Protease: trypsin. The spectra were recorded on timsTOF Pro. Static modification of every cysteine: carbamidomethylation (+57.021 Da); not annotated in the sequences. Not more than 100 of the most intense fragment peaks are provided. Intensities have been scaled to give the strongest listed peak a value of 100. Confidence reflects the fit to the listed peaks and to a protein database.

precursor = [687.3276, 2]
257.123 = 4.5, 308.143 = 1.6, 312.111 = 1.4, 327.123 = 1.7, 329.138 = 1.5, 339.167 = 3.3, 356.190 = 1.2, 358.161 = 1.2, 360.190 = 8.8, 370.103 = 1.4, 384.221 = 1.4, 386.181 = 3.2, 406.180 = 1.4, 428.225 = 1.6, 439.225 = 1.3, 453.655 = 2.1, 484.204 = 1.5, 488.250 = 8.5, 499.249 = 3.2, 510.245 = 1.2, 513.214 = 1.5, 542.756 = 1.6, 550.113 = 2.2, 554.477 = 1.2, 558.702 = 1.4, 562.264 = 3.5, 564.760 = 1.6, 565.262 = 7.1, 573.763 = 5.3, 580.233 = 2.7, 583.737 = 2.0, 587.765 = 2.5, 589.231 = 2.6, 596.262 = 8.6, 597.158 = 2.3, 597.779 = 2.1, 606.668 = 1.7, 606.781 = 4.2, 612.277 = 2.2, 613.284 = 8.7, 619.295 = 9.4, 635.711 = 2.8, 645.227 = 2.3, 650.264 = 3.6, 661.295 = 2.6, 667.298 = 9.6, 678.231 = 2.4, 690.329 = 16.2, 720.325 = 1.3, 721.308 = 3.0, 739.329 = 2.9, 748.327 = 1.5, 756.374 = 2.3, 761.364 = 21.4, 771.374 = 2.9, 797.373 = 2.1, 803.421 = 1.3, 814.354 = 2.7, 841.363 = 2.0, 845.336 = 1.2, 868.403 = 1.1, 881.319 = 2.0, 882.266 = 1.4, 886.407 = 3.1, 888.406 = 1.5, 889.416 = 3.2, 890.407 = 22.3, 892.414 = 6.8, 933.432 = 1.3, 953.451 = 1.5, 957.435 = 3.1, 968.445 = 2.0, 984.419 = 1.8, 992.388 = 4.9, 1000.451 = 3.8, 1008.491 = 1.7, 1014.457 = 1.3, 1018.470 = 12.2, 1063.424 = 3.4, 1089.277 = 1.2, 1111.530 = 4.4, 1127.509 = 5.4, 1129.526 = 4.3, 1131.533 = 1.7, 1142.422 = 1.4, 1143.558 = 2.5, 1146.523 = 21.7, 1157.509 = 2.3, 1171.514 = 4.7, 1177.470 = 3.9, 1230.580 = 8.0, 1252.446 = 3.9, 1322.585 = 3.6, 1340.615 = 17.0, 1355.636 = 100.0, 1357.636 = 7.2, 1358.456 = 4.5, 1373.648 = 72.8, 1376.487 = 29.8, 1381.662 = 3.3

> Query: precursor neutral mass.
1372.641 Da, calculated as (m/z − 1.00728) × 2.

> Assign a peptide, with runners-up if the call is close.
QVQQEAAMQNAR
ID confidence: 0.99

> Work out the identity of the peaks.
- b3-NH3+, 339.167
- b3+, 356.190
- y3+, 360.190
- y4+, 488.250
- y10-H2O++, 564.760
- y10++, 573.763
- b5-NH3+, 596.262
- b5+, 613.284
- y5+, 619.295
- b6-NH3+, 667.298
- y6+, 690.329
- y7+, 761.364
- b8-H2O+, 868.403
- b8+, 886.407
- y8+, 890.407
- y9-H2O+, 1000.451
- b9+, 1014.457
- y9+, 1018.470
- y10+, 1146.523
- precursor+, 1373.648

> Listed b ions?
b3, b5, b8 and b9.

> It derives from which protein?
Mitochondrial import inner membrane translocase subunit (PDIGIT_LOCUS7587, A0A9W4UGM2), residues 14 to 25.